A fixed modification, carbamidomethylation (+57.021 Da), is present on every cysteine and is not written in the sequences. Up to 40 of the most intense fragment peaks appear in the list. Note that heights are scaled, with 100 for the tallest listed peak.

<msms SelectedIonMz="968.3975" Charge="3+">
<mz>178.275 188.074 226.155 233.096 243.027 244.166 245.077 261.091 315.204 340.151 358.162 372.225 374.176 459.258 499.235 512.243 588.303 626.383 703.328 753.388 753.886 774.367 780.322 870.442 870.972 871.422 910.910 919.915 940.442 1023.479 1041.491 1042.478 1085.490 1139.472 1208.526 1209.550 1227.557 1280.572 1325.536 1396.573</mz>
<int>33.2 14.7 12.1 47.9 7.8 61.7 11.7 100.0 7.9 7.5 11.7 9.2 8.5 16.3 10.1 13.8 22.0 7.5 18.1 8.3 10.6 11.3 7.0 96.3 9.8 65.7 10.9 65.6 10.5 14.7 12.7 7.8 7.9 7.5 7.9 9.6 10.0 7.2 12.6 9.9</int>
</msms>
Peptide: MEIDESNAGSSKEEAGETS[+79.9663]PADESGAPK - very likely
Modified residues: phosphorylation on S19; Elemental formula: C112H180N31O55PS; Neutral mass: 2902.171 Da; Residues the ladder does not order: M1-E2, D4-E14, G16-E17, T18-S19, P27-K28
Peak identities: 261.091 is b2 | 871.422 is y9 | 244.166 is y2 | 233.096 is a2 | 588.303 is y6 | 703.328 is y7 | 459.258 is y5 | 1041.491 is y11-H3PO4 | 1325.536 is y13 | 226.155 is y2-H2O | 245.077 is internal DE | 358.162 is internal EID | 774.367 is y8 | 940.442 is y10-H3PO4 | 1227.557 is y13-H3PO4 | 1396.573 is y14 | 372.225 is y4 | 374.176 is b3 | 315.204 is y3 | 1042.478 is y11-H3PO4 iso1 | 1139.472 is y11 | 340.151 is internal EID-H2O

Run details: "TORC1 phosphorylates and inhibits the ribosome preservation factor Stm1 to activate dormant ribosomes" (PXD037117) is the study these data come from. Organisms in this study: Saccharomyces cerevisiae and Homo sapiens. Sample details: extract: phosphopeptides (Fe(III)-IMAC enrichment). The spectra were recorded on Orbitrap Fusion Lumos.